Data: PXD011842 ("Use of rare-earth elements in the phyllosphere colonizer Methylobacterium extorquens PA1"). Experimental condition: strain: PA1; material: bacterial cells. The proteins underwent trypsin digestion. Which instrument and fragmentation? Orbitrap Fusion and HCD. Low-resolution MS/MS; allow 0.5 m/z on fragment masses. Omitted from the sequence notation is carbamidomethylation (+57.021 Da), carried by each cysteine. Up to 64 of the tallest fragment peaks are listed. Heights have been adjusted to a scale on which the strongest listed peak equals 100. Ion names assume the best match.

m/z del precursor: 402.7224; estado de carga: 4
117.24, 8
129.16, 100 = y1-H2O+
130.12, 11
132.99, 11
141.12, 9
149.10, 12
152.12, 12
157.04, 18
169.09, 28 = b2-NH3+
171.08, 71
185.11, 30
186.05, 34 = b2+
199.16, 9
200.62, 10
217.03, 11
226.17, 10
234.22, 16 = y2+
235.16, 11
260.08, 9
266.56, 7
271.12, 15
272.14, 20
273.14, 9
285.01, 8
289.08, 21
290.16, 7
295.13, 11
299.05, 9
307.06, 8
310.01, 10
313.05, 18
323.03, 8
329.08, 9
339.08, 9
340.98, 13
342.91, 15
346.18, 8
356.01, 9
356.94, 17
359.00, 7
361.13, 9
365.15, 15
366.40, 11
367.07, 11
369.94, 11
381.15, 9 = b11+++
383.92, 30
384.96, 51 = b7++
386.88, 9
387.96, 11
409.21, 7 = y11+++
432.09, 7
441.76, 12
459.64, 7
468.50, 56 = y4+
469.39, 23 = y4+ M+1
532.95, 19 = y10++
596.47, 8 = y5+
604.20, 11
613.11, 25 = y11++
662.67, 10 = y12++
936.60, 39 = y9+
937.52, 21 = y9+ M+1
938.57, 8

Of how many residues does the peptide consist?
Residue count: 15.

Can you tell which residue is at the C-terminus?
Lysine, i.e. K.

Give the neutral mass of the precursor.
1606.860 Da [(m/z − 1.00728) × 4].

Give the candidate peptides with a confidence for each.
- GQVVCKPGSVKPHSK: 99%

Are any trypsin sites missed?
No missed cleavages.

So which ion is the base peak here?
At m/z 129.16: y1-H2O+, corresponding to the last residue (K), charge 1+ after loss of water.

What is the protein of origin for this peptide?
Elongation factor Tu (tuf, A0AAX3WDS1), residues 292 to 306 (not unique: other genes encoding it, 1).

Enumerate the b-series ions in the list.
b2, b7 and b11.